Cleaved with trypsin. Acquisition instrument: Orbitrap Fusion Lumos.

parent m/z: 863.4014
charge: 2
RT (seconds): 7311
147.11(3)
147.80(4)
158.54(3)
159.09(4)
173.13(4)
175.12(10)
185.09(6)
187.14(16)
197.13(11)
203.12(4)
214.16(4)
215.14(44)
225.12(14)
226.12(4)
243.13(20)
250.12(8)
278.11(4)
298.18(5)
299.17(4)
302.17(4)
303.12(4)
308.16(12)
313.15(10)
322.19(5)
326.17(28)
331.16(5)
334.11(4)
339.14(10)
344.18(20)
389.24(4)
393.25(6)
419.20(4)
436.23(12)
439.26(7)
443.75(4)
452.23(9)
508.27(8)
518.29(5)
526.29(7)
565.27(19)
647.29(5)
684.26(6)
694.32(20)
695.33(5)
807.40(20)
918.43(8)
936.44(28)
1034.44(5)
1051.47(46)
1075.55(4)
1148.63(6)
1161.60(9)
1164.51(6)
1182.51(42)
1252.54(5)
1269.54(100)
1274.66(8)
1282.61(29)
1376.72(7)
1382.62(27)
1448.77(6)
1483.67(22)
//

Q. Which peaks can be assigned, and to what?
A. y1 (175.12), y2 (322.19), y3 (436.23), y4 (565.27), y5 (694.32), y6 (807.40), y7 (936.44), y8 (1051.47), y9 (1182.51), y10 (1269.54), y11 (1382.62), y12 (1483.67), b2 (243.13), b3 (344.18), y3-NH3 (419.20), y7-H2O (918.43), y8-NH3 (1034.44), y9-H2O (1164.51), b2-H2O (225.12), b3-H2O (326.17), b4-H2O (439.26), b5-H2O (526.29), a2 (215.14), internal TLS (302.17), internal SMD (334.11)

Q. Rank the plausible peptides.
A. ELTLSMDELEENFR
Certainty: high
Close rivals: none

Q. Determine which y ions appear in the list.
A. y1, y2, y3, y4, y5, y6, y7, y8, y9, y10, y11 and y12.